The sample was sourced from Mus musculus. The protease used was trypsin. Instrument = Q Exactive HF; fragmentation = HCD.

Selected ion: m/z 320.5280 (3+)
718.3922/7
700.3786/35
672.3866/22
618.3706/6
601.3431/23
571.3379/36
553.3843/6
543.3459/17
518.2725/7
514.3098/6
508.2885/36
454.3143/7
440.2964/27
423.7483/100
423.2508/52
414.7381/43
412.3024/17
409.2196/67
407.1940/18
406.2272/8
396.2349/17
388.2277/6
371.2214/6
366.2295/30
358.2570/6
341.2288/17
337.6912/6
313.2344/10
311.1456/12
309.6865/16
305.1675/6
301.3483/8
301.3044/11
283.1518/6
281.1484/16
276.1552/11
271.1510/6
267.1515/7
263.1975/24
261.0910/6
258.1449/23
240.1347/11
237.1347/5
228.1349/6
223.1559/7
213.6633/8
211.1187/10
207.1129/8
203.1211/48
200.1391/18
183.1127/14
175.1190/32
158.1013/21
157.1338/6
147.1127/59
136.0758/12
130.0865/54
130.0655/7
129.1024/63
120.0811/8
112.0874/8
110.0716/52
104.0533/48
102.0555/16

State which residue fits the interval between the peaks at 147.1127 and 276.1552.
They sit 129.0425 apart, and that matches glutamate (E) (residue mass 129.0426).

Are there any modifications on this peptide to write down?
Negative.

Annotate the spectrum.
147.1127 = y1 +K | 276.1552 = y2 +E | 407.1940 = y3 +M | 388.2277 = y6 2+ +RLV | 423.7483 = y7 2+ +A | 341.2288 = b3 +LAR | 454.3143 = b4 +L | 553.3843 = b5 +V | 129.1024 = y1-H2O | 130.0865 = y1-NH3 | 258.1449 = y2-H2O | 130.0655 = y2-NH3 2+ | 601.3431 = y5-H2O | 414.7381 = y7-H2O 2+ | 157.1338 = a2 | 313.2344 = a3 | 440.2964 = internal ARLV | 102.0555 = imm E | 104.0533 = imm M | 112.0874 = imm R-NH3

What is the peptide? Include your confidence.
LARLVMEK, near certain

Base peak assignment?
The ion y7 2+ accounts for m/z 423.7483: the last 7 residues (ARLVMEK), charge 2+.

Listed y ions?
y1, y2, y3, y6 and y7.

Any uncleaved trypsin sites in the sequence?
1 left uncut: after R3.